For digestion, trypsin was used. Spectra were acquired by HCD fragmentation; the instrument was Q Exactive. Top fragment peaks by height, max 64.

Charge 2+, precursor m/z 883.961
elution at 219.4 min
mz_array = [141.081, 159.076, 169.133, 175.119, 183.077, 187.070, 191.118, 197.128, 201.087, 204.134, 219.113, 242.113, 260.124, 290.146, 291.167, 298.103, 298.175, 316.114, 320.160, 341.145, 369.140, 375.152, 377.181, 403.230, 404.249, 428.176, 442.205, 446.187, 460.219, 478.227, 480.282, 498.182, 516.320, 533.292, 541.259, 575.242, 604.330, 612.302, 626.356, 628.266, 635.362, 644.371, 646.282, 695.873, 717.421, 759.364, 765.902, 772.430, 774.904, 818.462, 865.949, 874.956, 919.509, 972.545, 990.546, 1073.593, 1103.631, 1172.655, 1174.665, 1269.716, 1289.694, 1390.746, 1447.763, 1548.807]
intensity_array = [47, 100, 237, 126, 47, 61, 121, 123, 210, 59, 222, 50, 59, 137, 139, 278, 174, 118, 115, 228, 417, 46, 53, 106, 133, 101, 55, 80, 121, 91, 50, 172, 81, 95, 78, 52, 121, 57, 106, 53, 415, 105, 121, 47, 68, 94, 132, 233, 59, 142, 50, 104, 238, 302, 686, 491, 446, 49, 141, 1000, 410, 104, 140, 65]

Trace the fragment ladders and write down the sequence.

The neutral mass is 1765.907 Da for the 2+ precursor at m/z 883.961.

The y-ion series, read from the C-terminus, with a start of 19.018 (water plus a proton):
y2 204.134: +185.116 = a gap that fits G + K (order open)
y3 291.167: +87.033 = S
y4 404.249: +113.082 = L/I
y5 533.292: +129.043 = E
y6 604.330: +71.038 = A
y7 717.421: +113.091 = L/I
y8 818.462: +101.041 = T
y9 919.509: +101.047 = T
y10 990.546: +71.037 = A
y11 1103.631: +113.085 = L/I
y12 1174.665: +71.034 = A
y13 1289.694: +115.029 = tentatively D
y14 1390.746: +101.052 = T
y15 1447.763: +57.017 = G
y16 1548.807: +101.044 = T
From the final y ion to the full peptide (MH+): 218.11 = a gap that fits A + F (order open)

The b ions, taken from the N-terminus, build up from a proton (1.007):
b2 219.113: +218.106 = a gap that fits A + F (order open)
b3 320.160: +101.047 = T
b4 377.181: +57.021 = G
b5 478.227: +101.046 = T

Result: {218.106}TGT{115.029}ALATTLAELS{185.116}, incomplete where a mass is shown. Read L as L or I.

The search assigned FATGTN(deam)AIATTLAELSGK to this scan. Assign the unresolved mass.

FA weighs 218.106, for the gap of 218.106.
N(deam) weighs 115.027, for the gap of 115.029.
GK weighs 185.116, for the gap of 185.116.
The peptide's calculated mass is 1765.910 Da.

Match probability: 99%
Fragment assignments: {"204.134": "y_2+", "291.167": "y_3+", "404.249": "y_4+", "533.292": "y_5+", "604.330": "y_6+", "717.421": "y_7+", "818.462": "y_8+", "919.509": "y_9+", "990.546": "y_10+", "1103.631": "y_11+", "1174.665": "y_12+", "1289.694": "y_13+", "1390.746": "y_14+", "695.873": "y_14++", "1447.763": "y_15+", "1548.807": "y_16+", "774.904": "y_16++", "219.113": "b_2+", "320.160": "b_3+", "377.181": "b_4+", "478.227": "b_5+", "972.545": "y_10-H2O+", "765.902": "y_16-H2O++", "460.219": "b_5-H2O+", "575.242": "b_6-H2O+", "646.282": "b_7-H2O+", "759.364": "b_8-H2O+", "191.118": "a_2+", "874.956": "precursor-H2O++", "159.076": "internal-TG", "183.077": "internal-AE-H2O", "187.070": "internal-N(deam)A", "201.087": "internal-AE", "242.113": "internal-TGT-H2O", "260.124": "internal-TGT", "375.152": "internal-TGTN(deam)"}